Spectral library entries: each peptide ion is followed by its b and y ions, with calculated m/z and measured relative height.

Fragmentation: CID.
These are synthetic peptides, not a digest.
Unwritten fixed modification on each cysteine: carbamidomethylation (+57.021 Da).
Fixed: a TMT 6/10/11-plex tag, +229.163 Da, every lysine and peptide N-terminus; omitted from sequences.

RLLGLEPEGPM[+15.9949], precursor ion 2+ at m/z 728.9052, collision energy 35
263.106/11 (y2)
320.127/17 (y3)
456.297/17 (b6^2+)
504.824/6 (b7^2+)
546.223/44 (y5)
569.345/56 (b8^2+)
597.856/17 (b9^2+)
612.439/17 (b3)
646.382/22 (b10^2+)
669.461/11 (b4)
675.265/11 (y6)
782.545/28 (b5)
911.588/100 (b6)
1137.683/22 (b8)
1194.704/17 (b9)

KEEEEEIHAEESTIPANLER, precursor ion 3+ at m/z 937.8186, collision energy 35
358.739/2 (b2^2+)
423.260/2 (b3^2+)
487.782/5 (b4^2+)
531.289/2 (y4)
552.303/7 (b5^2+)
587.428/5 (b1)
602.326/2 (y5)
616.824/41 (b6^2+)
673.366/39 (b7^2+)
699.378/100 (y6)
716.471/5 (b2)
733.865/18 (y13^2+)
741.896/70 (b8^2+)
777.414/39 (b9^2+)
790.407/9 (y14^2+)
812.462/18 (y7)
841.935/34 (b10^2+)
845.513/5 (b3)
854.929/7 (y15^2+)
906.457/82 (b11^2+)
913.510/23 (y8)
919.450/66 (y16^2+)
949.973/11 (b12^2+)
974.556/7 (b4)
983.971/7 (y17^2+)
1000.542/36 (y9)
1048.493/41 (y18^2+)
1057.039/34 (b14^2+)
1103.599/9 (b5)
1113.014/5 (y19^2+)
1129.585/23 (y10)
1141.084/2 (b16^2+)
1198.105/7 (b17^2+)
1232.641/23 (b6)
1254.647/2 (b18^2+)
1258.627/41 (y11)
1319.168/16 (b19^2+)
1329.664/45 (y12)
1345.725/36 (b7)
1466.723/14 (y13)

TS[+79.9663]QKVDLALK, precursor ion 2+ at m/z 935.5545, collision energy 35
331.218/3 (b1)
376.276/15 (y1)
489.360/10 (y2)
498.216/2 (b2)
541.804/1 (b5^2+)
560.397/13 (y3)
599.318/2 (b6^2+)
622.921/1 (y7^2+)
655.860/8 (b7^2+)
673.481/100 (y4)
686.950/12 (y8^2+)
691.378/2 (b8^2+)
747.920/9 (b9^2+)
770.449/8 (y9^2+)
788.508/21 (y5)
983.533/8 (b4)
1082.601/15 (b5)
1197.628/44 (b6)
1244.834/9 (y7)
1310.712/6 (b7)
1372.893/13 (y8)
1381.749/4 (b8)
1494.833/12 (b9)

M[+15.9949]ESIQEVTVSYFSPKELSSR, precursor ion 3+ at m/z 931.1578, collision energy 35
349.183/10 (y3)
377.206/16 (b1)
462.267/35 (y4)
474.787/6 (y6^2+)
506.248/14 (b2)
523.314/38 (y7^2+)
566.830/33 (y8^2+)
591.310/24 (y5)
593.280/17 (b3)
640.364/44 (y9^2+)
706.364/38 (b4)
721.896/29 (y10^2+)
765.412/68 (y11^2+)
814.946/33 (y12^2+)
834.423/46 (b5)
865.470/56 (y13^2+)
915.004/51 (y14^2+)
948.568/13 (y6)
963.465/46 (b6)
979.525/30 (y15^2+)
1043.555/43 (y16^2+)
1045.620/94 (y7)
1062.534/36 (b7)
1100.097/27 (y17^2+)
1101.082/40 (b15^2+)
1132.652/100 (y8)
1143.613/84 (y18^2+)
1163.582/16 (b8)
1165.603/35 (b16^2+)
1208.134/43 (y19^2+)
1222.145/10 (b17^2+)
1262.650/19 (b9)
1265.661/10 (b18^2+)
1279.721/73 (y9)
1309.177/27 (b19^2+)
1349.682/6 (b10)
1442.784/29 (y10)
1512.745/8 (b11)
1529.816/54 (y11)
1628.885/11 (y12)
1659.814/3 (b12)
1729.932/16 (y13)
1746.846/2 (b13)
1829.001/2 (y14)

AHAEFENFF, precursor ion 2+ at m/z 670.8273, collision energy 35
301.207/2 (b1)
313.155/3 (y2)
319.677/1 (b4^2+)
393.211/4 (b5^2+)
438.266/4 (b2)
457.732/9 (b6^2+)
509.303/4 (b3)
514.754/85 (b7^2+)
556.240/2 (y4)
588.288/100 (b8^2+)
638.346/21 (b4)
703.309/2 (y5)
785.414/6 (b5)
914.457/11 (b6)
1028.500/7 (b7)

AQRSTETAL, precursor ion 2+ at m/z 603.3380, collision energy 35
203.139/4 (y2)
301.207/6 (b1)
336.703/6 (b4^2+)
387.227/6 (b5^2+)
429.266/13 (b2)
451.748/70 (b6^2+)
453.238/4 (y8^2+)
502.272/58 (b7^2+)
537.791/100 (b8^2+)
585.367/25 (b3)
773.447/2 (b5)
777.410/4 (y7)
902.489/8 (b6)
905.469/8 (y8)
1003.537/4 (b7)
1074.574/4 (b8)